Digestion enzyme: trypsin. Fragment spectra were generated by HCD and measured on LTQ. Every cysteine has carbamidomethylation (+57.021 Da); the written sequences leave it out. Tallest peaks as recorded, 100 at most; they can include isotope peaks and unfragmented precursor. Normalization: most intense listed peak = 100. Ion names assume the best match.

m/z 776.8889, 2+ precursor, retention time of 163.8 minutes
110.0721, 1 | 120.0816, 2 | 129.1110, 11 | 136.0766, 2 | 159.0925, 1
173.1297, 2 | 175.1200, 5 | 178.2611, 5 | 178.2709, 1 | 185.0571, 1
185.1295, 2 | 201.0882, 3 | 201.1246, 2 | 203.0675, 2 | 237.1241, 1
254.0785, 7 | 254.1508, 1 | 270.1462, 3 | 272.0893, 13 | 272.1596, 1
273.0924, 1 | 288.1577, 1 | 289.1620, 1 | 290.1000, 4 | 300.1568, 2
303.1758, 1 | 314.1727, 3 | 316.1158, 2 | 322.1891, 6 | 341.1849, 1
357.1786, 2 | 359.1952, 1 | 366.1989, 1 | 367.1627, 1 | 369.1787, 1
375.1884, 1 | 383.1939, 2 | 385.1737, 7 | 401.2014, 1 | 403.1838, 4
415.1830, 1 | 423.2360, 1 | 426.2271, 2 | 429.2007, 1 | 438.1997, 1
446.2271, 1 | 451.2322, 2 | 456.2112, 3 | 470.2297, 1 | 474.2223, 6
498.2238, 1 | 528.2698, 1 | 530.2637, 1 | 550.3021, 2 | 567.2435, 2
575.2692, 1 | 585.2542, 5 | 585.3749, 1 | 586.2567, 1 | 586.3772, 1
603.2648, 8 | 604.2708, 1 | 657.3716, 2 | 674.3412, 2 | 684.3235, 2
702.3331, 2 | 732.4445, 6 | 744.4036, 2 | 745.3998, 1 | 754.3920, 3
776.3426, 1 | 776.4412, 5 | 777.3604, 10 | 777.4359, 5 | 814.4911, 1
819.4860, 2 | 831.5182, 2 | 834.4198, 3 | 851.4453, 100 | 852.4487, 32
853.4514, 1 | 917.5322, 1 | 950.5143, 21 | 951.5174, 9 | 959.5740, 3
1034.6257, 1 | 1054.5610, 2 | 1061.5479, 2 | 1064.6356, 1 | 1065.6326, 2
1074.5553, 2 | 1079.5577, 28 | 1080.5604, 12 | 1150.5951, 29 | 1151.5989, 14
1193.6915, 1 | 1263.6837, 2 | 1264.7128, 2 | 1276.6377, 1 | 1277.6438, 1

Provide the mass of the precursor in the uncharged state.
It is 1551.763 Da, since (m/z − 1.00728) × 2 gives that value.

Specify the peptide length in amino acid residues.
It contains 14 residues.

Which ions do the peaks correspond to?
- y1, 175.1200
- y2, 322.1891
- y3, 451.2322
- y4, 550.3021
- y6, 754.3920
- y7, 851.4453
- y7++, 426.2271
- y8, 950.5143
- y9, 1079.5577
- y10, 1150.5951
- y11, 1263.6837
- b2, 203.0675
- b3, 290.1000
- b4, 403.1838
- b5, 474.2223
- b6, 603.2648
- b7, 702.3331
- y7-NH3, 834.4198
- y9-H2O, 1061.5479
- b2-H2O, 185.0571
- b3-H2O, 272.0893
- b4-H2O, 385.1737
- b5-H2O, 456.2112
- b6-H2O, 585.2542
- b7-H2O, 684.3235
- a4, 375.1884
- a5, 446.2271
- a6, 575.2692
- a7, 674.3412
- internal-SL-CO, 173.1297
- internal-LA, 185.1295
- internal-AE, 201.0882
- internal-SL, 201.1246
- internal-VPG, 254.1508
- internal-SSL-H2O, 270.1462
- internal-SLA, 272.1596
- internal-SSL, 288.1577
- internal-AEV, 300.1568
- internal-LAE, 314.1727
- internal-SSLA, 359.1952
- internal-EVPG, 383.1939
- internal-PGFVE, 530.2637
- imm. F, 120.0816
- b3-H2O isotope, 273.0924
- b6-H2O isotope, 586.2567
- b6 isotope, 604.2708
- y7 isotope, 852.4487
- y7 2nd isotope, 853.4514
- y8 isotope, 951.5174
- y9 isotope, 1080.5604
- y10 isotope, 1151.5989

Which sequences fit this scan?
DSSLAEVPGFVEFR
Posterior probability: 99%
Also possible: n/a

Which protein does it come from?
Hypothetical conserved protein (RHE_CH03262, Q2K560), residues 26 to 39.

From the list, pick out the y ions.
y1, y2, y3, y4, y6, y7, y8, y9, y10 and y11.

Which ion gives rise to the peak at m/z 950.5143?
m/z 950.5143 is labelled y8, which refers to the last 8 residues (VPGFVEFR), charge 1+.